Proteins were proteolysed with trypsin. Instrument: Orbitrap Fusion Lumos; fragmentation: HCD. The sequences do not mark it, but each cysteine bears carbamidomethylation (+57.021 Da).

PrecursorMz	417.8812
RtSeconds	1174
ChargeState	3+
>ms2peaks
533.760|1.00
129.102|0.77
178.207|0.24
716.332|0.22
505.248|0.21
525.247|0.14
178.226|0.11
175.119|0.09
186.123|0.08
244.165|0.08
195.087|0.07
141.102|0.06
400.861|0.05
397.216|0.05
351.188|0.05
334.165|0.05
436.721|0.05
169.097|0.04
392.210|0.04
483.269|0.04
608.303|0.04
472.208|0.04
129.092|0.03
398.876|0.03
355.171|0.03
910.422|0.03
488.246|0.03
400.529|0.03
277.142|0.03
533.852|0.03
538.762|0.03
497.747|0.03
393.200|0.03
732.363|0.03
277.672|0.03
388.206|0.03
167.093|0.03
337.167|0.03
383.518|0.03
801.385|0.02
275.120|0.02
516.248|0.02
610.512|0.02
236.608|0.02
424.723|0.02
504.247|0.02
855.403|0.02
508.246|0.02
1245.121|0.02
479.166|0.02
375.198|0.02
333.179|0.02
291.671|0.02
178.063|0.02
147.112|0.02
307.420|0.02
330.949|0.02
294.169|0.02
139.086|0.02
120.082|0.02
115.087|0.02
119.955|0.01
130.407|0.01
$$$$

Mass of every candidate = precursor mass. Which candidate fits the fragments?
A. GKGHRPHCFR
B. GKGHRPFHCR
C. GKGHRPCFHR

Option B. A count of matched b and y ions gives 6 for A, 8 for B and 6 for C.

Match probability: 99%
Annotation:
120.082  Imm-F
167.093  internal GH-CO
169.097  b2-NH3
175.119  y1
186.123  b2
195.087  internal GH
236.608  y3++
294.169  internal HR
337.167  y7+++
351.188  internal GHR
398.876  y9+++
436.721  y6++
472.208  y3
505.248  y7++
525.247  y8-NH3++
533.760  y8++
716.332  y5
855.403  y6-NH3